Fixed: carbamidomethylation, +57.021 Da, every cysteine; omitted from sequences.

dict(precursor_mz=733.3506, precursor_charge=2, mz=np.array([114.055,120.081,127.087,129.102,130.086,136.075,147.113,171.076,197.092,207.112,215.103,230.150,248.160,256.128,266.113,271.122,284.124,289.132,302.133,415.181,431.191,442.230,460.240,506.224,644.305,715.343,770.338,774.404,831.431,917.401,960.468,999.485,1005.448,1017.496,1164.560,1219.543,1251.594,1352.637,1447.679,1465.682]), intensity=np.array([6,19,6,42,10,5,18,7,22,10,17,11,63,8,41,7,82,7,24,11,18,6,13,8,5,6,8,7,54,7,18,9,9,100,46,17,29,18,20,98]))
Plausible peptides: {"(ac)-ATSFGEGGTRPDTK": "firm, 99%"}
Elemental formula: C61H96N18O24 | Precursor error: +1.5 ppm | Explained intensity: 81% | Backbone bonds with an ion: 10 of 13 | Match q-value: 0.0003 | Source protein: Sorting nexin-3 (NEMVEDRAFT_v1g244464, A7SD93) | Protein positions: 2-15 | Organism: Nematostella vectensis | Observed mass: 1464.687 Da | Residues whose order the peaks leave open: G8-R10, P11-D12
Peak labels: 147.113 (y1), 248.160 (y2), 460.240 (y4), 774.404 (y7), 831.431 (y8), 960.468 (y9), 1017.496 (y10), 1164.560 (y11), 1251.594 (y12), 1352.637 (y13), 114.055 (b1), 215.103 (b2), 302.133 (b3), 506.224 (b5), 129.102 (y1-H2O), 130.086 (y1-NH3), 230.150 (y2-H2O), 442.230 (y4-H2O), 999.485 (y10-H2O), 197.092 (b2-H2O), 284.124 (b3-H2O), 431.191 (b4-H2O), 1465.682 (precursor), 120.081 (imm(F))

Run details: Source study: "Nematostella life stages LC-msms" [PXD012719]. Organism(s): Nematostella vectensis. Digested with trypsin. Note that the instrument was Q Exactive. Peaks come from MaxQuant's processed lists, in which most multiply charged fragments are given as 1+.